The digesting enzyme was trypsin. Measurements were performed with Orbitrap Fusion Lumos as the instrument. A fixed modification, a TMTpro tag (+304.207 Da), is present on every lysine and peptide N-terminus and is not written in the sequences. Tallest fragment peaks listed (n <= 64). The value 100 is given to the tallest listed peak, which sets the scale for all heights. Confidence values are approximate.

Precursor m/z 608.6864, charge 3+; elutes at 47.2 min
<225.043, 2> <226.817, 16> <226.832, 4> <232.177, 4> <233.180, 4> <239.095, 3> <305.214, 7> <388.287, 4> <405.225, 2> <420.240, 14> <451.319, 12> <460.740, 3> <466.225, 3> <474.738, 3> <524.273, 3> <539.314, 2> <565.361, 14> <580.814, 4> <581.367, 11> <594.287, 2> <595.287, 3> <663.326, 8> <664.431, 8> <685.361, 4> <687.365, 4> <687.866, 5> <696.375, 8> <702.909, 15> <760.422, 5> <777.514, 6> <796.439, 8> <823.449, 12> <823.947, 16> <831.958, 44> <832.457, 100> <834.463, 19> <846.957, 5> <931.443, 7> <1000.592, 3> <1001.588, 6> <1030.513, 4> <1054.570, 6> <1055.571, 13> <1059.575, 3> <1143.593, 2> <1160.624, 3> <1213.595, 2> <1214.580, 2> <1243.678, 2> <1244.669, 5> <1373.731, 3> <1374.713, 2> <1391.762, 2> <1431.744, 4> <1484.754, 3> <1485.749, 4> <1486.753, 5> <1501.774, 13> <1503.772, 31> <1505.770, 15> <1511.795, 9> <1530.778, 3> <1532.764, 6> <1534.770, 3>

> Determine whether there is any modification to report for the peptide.
None.

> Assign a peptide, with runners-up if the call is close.
DQDREVLVNK (almost certain)

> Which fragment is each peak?
y9++: 702.909
y2: 565.361
b1: 420.240
y1: 451.319
y7++: 581.367
b3: 663.326
y3: 664.431
cleaved tag: 305.214
b5-NH3: 931.443
y4: 777.514
b9++ 13C: 687.866
b9++: 687.365
b6-NH3: 1030.513
b7++: 580.814
b9: 1373.731
b5++: 474.738
b7: 1160.624
b6++: 524.273
b5-NH3++: 466.225
b7-NH3: 1143.593

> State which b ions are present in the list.
b1, b3, b5, b6, b7 and b9.

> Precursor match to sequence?
-1.3 ppm, based on a calculated m/z of 608.6872.